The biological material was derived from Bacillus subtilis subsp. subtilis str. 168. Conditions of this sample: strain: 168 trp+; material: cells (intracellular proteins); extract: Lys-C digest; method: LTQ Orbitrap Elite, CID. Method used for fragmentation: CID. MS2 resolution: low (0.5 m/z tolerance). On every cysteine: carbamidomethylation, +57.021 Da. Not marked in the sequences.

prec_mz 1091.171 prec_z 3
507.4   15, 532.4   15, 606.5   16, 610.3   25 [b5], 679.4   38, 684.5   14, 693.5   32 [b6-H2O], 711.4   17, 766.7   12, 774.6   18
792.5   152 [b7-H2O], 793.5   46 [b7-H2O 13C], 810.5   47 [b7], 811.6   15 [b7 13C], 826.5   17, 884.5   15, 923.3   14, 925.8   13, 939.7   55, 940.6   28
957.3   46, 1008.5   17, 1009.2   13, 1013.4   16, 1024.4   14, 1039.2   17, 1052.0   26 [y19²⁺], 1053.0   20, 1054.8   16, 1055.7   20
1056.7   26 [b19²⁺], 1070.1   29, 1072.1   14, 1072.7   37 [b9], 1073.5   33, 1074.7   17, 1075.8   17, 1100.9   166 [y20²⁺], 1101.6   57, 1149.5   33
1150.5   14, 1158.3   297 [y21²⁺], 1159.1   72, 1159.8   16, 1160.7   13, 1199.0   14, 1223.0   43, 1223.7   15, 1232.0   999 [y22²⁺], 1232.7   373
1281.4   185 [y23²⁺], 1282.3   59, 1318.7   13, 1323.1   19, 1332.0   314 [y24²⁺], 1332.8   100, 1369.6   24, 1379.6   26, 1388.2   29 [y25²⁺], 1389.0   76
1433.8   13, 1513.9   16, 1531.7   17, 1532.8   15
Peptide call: ADYFLTVFDPSGNTLVNEQFEAEHEEAAK - 99%
Calculated mass: 3270.4993 Da
Bond coverage: 8 of 28
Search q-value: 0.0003
Protein match: Uncharacterized protein YhzD (yhzD, C0H3Y1)
Protein positions: 2-30
Species: Bacillus subtilis
Observed mass: 3270.491 Da
Order taken from the database: A1-F4, S11-Q19, F20-K29